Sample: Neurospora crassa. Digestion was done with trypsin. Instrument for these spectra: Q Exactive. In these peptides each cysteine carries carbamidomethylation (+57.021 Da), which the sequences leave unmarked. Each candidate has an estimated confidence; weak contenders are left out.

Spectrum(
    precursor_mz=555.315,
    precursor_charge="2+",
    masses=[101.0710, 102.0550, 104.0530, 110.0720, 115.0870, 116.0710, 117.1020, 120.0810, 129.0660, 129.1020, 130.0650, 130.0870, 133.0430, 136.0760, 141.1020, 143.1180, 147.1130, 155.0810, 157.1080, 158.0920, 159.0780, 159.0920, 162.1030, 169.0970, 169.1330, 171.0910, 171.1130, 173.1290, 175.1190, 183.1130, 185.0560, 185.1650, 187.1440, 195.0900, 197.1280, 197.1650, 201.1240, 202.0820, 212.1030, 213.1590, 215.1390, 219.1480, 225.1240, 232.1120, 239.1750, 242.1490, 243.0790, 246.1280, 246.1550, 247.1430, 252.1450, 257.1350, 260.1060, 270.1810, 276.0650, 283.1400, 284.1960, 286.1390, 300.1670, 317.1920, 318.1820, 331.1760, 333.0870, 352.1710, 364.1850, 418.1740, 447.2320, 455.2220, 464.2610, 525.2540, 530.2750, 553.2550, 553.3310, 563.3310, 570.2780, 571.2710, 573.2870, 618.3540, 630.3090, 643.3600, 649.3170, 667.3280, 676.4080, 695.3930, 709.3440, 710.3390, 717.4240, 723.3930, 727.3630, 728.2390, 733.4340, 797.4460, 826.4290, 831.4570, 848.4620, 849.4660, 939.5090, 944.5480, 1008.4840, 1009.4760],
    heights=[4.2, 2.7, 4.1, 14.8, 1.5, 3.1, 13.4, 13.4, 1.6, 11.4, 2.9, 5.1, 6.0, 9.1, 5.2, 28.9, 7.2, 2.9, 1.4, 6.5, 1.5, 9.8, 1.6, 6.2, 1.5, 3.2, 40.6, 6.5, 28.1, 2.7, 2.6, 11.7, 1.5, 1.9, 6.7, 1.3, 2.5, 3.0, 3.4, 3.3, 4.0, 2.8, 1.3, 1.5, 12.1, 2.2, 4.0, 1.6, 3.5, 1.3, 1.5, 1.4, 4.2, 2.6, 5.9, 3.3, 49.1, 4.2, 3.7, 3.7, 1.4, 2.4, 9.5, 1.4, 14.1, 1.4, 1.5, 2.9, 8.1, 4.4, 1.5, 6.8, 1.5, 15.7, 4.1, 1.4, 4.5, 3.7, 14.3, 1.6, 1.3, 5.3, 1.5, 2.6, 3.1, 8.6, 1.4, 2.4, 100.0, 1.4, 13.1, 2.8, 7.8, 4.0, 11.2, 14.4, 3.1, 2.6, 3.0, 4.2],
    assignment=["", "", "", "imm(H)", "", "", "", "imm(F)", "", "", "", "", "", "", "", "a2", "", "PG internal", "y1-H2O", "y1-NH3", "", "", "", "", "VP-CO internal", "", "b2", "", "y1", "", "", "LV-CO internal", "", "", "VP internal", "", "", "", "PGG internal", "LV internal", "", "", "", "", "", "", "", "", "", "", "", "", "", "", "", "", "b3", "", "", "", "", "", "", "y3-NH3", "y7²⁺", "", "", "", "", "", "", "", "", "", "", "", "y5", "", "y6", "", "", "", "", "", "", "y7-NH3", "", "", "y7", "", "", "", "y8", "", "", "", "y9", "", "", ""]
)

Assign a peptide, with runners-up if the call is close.
GILVPGGFGHR (near certain)

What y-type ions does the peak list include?
y1, y5, y6, y7, y8 and y9.

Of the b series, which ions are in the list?
b2 and b3.